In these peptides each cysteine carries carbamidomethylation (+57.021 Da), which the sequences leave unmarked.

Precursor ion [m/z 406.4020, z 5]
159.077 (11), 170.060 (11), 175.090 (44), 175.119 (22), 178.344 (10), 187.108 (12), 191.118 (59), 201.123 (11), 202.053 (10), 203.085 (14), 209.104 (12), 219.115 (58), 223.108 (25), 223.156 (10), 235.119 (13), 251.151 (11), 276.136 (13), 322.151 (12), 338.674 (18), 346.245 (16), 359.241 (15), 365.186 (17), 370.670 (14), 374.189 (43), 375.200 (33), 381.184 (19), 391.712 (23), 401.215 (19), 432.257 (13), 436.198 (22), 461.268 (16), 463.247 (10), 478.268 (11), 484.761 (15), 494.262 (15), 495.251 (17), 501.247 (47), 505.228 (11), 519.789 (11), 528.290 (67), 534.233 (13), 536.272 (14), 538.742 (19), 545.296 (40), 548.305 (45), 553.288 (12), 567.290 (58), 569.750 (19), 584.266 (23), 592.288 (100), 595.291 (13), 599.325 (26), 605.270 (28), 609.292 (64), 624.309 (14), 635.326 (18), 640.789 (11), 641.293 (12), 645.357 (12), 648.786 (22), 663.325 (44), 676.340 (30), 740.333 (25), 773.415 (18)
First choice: SAAHASLNHYDEALSDAKK [probable, 90%]
Modified residues: none | Elemental formula: C86H134N26O31 | Mass error: +1.4 ppm | Intensity explained: 9% | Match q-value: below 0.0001 | Observed mass: 2026.974 Da | Order not shown by the fragments: S1-A2, A3-D11, A13-L14, A17-K19
Ions assigned: 346.245 -> y3, 461.268 -> y4, 548.305 -> y5, 159.077 -> b2, 584.266 -> b11++, 648.786 -> b12++
Likely also present: FAGVNM[+15.9949]R (2+, m/z 405.70): 175.119 -> y1, 219.115 -> b2, 276.136 -> b3, 375.200 -> b4, 436.198 -> y3, 592.288 -> y5, 663.325 -> y6

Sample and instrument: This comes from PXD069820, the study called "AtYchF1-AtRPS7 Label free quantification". Derived from Arabidopsis thaliana. Label-free proteomics of Arabidopsis seedlings overexpressing AtYchF1 or AtRPS7 in their respective knockdown mutant backgrounds. Lines expressing interaction-deficient mutant forms are included to assess the functional significance of the YchF1–RPS7 interaction, with Columbia wild type as a control. The sample: material: whole seedlings; time: 11 days old. Digestion was done with trypsin. Which instrument and fragmentation? Orbitrap Fusion Lumos and HCD.